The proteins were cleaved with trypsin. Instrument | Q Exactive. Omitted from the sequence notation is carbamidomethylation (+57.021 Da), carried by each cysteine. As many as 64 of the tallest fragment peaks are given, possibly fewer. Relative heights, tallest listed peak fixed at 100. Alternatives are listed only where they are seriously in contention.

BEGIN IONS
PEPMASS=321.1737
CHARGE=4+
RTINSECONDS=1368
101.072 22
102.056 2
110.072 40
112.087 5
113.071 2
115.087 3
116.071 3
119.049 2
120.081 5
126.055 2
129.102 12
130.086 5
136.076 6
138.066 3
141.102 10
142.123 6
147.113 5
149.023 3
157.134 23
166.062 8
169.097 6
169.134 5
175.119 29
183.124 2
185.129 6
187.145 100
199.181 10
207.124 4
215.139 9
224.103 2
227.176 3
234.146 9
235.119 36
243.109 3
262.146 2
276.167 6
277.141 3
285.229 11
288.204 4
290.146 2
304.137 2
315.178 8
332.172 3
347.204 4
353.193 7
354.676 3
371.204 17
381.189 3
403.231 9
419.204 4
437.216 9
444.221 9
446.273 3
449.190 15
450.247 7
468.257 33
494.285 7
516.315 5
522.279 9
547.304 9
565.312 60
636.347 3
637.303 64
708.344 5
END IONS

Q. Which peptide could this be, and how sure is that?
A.
* HRVEDALNATR (very strong)

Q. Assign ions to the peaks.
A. E immonium 102.056; H immonium 110.072; R-NH3 immonium 112.087; y1 175.119; y2 276.167; b2-NH3 277.141; y3 347.204; b6++ 354.676; y4-NH3 444.221; a4 494.285; b4 522.279; b5 637.303; b6 708.344
Looks chimeric with: TLIAPPHSK, 3+, precursor 321.86. Ions: y1 147.113; b2 215.139; y2 234.146; y3 371.204; y4 468.257; y5 565.312; y6 636.347